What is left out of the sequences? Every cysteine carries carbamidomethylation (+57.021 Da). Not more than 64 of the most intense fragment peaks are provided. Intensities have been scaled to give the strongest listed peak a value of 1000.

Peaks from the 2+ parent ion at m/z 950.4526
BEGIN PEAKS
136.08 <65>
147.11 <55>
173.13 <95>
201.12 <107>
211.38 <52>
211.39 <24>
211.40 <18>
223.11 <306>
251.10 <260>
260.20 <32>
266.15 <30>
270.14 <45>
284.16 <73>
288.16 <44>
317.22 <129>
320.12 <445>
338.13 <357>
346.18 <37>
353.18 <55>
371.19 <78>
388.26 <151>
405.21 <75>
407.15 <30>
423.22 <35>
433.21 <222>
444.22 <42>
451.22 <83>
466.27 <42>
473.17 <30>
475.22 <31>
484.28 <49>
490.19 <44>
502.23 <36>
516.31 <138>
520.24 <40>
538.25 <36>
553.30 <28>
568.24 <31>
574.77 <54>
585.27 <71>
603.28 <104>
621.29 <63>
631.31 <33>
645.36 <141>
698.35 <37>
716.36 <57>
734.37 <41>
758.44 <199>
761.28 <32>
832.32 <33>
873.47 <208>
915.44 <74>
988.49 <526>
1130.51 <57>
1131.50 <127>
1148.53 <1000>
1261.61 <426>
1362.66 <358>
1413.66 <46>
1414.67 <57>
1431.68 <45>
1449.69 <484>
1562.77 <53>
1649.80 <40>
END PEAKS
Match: SYSLSTLCN[Deamidated]DIEQAGLK
Certainty: almost certain
Precursor error: -1.3 ppm
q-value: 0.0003
Source protein: Slr1618 protein (slr1618, P72896)
Location: 174-190
Order not fixed by the main ion series: S1-Y2
Assignments: 1148.53 [y10]; 988.49 [y9]; 1449.69 [y13]; 320.12 [b3-H2O]; 1261.61 [y11]; 1362.66 [y12]; 338.13 [b3]; 223.11 [a2]; 251.10 [b2]; 433.21 [b4-H2O]; 873.47 [y8]; 758.44 [y7]; 388.26 [y4]; 645.36 [y6]; 516.31 [y5]; 317.22 [y3]; 1131.50 [y10-NH3]; 201.12 [int SL]; 173.13 [int SL-CO]; 451.22 [b4]; 371.19 [int IEQ]; 136.08 [imm. Y]; 621.29 [b6-H2O]; 1130.51 [y10-H2O]; 353.18 [int IEQ-H2O]; 147.11 [y1]; 574.77 [y10(2+)]; 1562.77 [y14]; 1431.68 [y13-H2O]; 270.14 [int SLS-H2O]; 288.16 [int SLS]; 490.19 [int TLCN[Deamidated]]; 734.37 [b7-H2O]; 1649.80 [y15]; 520.24 [b5-H2O]; 538.25 [b5]; 423.22 [a4]; 631.31 [y11(2+)]; 260.20 [y2]

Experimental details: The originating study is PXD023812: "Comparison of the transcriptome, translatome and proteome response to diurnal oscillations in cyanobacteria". Species sampled: Synechocystis sp. PCC 6803 substr. GT-I. Sample details: strain: PCC 6803 substrain GT-I; material: cells; medium: BG-11; setting: turbidostat photobioreactor, artificial day-night light regime, 7% CO2. The enzyme used for digestion was trypsin. Instrument and fragmentation method: Q Exactive HF, HCD.